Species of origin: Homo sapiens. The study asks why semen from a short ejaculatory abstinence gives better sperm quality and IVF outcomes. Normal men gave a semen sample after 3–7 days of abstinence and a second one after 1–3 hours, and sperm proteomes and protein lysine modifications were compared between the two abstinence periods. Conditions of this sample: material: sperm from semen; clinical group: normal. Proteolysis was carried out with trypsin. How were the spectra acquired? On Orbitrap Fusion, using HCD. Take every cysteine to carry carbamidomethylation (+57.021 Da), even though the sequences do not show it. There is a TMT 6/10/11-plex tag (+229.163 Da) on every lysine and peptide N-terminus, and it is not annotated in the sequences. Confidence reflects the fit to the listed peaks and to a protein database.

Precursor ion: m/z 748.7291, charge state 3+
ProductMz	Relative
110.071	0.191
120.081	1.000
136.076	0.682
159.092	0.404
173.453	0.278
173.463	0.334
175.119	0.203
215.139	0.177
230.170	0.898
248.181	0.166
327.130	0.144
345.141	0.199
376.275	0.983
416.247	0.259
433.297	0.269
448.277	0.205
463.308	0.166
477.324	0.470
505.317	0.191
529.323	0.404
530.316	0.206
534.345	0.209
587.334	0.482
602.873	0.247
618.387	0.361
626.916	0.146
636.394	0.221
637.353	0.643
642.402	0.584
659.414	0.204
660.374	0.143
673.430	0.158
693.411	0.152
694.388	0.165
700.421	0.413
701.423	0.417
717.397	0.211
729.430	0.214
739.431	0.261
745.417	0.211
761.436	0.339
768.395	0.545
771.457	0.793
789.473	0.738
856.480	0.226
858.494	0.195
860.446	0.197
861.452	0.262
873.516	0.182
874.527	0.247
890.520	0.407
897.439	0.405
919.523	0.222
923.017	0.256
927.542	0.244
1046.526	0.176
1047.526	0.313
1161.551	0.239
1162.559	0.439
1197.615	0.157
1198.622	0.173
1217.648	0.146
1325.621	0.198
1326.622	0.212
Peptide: ALDLFTQDTLEMCTK
Estimated confidence: 99%
Competing matches: none
Mods: only the fixed ones
Error: +3.2 ppm
Backbone bonds with an ion: 9 of 14
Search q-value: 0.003
Fragment ions:
  120.08 immonium F
  376.28 y1
  230.17 tag ion
  771.46 b5-H2O
  789.47 b5
  637.35 y3
  642.40 b4
  768.40 y4
  477.32 y2
  890.52 b6
  897.44 y5
  529.32 b3
  345.14 int TQD
  327.13 int TQD-H2O